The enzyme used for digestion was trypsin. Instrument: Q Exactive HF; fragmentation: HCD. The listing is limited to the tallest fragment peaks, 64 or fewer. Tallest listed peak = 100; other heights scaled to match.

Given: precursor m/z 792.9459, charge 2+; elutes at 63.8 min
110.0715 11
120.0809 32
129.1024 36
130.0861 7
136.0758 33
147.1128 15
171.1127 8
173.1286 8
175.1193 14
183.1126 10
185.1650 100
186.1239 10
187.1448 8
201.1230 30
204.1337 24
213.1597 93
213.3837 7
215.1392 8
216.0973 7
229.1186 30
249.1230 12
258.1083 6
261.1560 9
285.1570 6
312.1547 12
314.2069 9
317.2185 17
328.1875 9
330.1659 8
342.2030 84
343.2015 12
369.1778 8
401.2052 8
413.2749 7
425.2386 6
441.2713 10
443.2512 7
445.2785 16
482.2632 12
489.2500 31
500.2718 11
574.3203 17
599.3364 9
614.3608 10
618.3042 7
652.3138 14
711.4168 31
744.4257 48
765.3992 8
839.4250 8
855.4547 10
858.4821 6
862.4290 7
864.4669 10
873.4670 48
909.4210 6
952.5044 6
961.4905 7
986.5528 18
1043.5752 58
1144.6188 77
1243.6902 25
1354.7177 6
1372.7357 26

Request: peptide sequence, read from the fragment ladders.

Given a precursor m/z of 792.9459 and a charge of 2+, the neutral mass equals 1583.877 Da.

The y ladder begins at 19.018 (water plus a proton) and is read from the C-terminus:
y1 147.1128: +128.0950 = K
y2 204.1337: +57.0209 = G
y3 317.2185: +113.0848 = L/I
y4 445.2785: +128.0600 = Q
y5 574.3203: +129.0418 = E
y7 744.4257: +170.1054 = tentatively A + V, or G + L/I, order unknown
y8 873.4670: +129.0413 = E
y9 986.5528: +113.0858 = L/I
y10 1043.5752: +57.0224 = G
y11 1144.6188: +101.0436 = T
y12 1243.6902: +99.0714 = V
y13 1372.7357: +129.0455 = E
Mass difference, last y ion to MH+: 212.15 = tentatively L/I + V, order unknown

From the N-terminus, the b series, with one proton (1.007) as its origin:
b2 213.1597: +212.1524 = tentatively L/I + V, order unknown
b3 342.2030: +129.0433 = E
b4 441.2713: +99.0683 = V
b6 599.3364: +158.0651 = tentatively A + S, or G + T, order unknown

The steps fix {212.1524}EVTGLE{170.1054}EQLGK, where a mass stands for residues that they leave open. Each L may be isoleucine.

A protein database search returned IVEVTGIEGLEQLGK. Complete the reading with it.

212.1524: IV, 212.152 by calculation
170.1054: GL, 170.106 by calculation
Whole peptide: calculated 1583.877 Da, measured 1583.877.

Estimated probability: 99%
Peak identities: 185.17 -> a2, 213.16 -> b2, 342.20 -> b3, 1144.62 -> y11, 1043.58 -> y10, 744.43 -> y7, 873.47 -> y8, 129.10 -> y1-H2O, 201.12 -> internal VT, 229.12 -> internal VE, 1372.74 -> y13, 1243.69 -> y12, 204.13 -> y2, 986.55 -> y9, 574.32 -> y5, 317.22 -> y3, 445.28 -> y4, 147.11 -> y1, 312.15 -> internal EVT-H2O, 183.11 -> internal VT-H2O, 441.27 -> b4, 855.45 -> y8-H2O, 186.12 -> y2-H2O, 328.19 -> internal VEV, 314.21 -> a3, 599.34 -> b6, 173.13 -> internal VT-CO, 330.17 -> internal EVT, 401.21 -> internal TGIE, 171.11 -> internal GI, 130.09 -> y1-NH3, 413.27 -> a4, 258.11 -> internal EQ, 1354.72 -> y13-H2O